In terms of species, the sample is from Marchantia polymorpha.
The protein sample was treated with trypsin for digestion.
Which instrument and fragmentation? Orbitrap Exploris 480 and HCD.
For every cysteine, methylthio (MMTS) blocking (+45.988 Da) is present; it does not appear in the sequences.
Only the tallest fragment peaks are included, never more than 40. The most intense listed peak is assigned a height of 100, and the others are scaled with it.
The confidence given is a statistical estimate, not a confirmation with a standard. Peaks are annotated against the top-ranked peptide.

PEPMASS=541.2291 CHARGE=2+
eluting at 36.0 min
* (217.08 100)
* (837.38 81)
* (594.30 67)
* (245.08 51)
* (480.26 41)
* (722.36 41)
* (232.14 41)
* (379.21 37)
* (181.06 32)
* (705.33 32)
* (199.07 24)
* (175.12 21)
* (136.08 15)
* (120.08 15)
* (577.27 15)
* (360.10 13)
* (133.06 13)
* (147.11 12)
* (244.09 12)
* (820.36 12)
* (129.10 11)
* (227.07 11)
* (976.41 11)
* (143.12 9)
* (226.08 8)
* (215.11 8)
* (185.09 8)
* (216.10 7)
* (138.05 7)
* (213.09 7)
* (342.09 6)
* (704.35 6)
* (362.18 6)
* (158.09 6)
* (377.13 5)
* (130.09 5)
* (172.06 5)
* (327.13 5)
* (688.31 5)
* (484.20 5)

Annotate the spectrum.
120.08: Imm-F | 158.09: y1-17 | 175.12: y1 | 215.11: y2-17 | 216.10: int NT | 217.08: a2 | 227.07: b2-18 | 232.14: y2 | 244.09: int DQ | 245.08: b2 | 342.09: b3-18 | 360.10: b3 | 362.18: y3-17 | 379.21: y3 | 480.26: y4 | 577.27: y5-17 | 594.30: y5 | 704.35: y6-18 | 705.33: y6-17 | 722.36: y6 | 820.36: y7-17 | 837.38: y7

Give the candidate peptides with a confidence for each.
* DEDQNTFGR (prob. 99%)